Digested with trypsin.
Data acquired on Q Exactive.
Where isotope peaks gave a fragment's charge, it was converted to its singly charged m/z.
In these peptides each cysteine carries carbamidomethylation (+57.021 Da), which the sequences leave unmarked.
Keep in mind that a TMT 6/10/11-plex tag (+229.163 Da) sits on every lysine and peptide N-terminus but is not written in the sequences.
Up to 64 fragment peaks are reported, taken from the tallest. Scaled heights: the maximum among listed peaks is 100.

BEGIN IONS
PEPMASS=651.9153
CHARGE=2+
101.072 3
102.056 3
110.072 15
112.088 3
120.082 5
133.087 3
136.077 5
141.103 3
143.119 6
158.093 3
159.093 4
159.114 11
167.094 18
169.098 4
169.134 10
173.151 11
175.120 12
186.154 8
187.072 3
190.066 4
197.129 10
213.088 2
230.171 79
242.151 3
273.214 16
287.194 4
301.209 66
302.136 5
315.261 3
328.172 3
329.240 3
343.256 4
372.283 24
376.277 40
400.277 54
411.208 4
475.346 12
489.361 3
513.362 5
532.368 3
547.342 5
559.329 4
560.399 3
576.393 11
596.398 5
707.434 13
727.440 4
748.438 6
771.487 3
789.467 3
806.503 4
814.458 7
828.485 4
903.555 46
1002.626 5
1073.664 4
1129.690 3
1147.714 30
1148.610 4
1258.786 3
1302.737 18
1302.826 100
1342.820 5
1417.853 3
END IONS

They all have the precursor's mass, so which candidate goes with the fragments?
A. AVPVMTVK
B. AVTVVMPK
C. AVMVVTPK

Option A, AVPVMTVK. Totals of matched b and y ions: 12 for A, 5 for B and 5 for C.

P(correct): 99%
Peak identities: tag ion (230.17); a1 (273.21); b1 (301.21); int. PVM (328.17); a2 (372.28); y1 (376.28); b2 (400.28); y2 (475.35); y3 (576.39); b4 (596.40); y4 (707.43); b5 (727.44); y5 (806.50); b6 (828.49); y6 (903.56); y7 (1002.63); precursor (1302.83)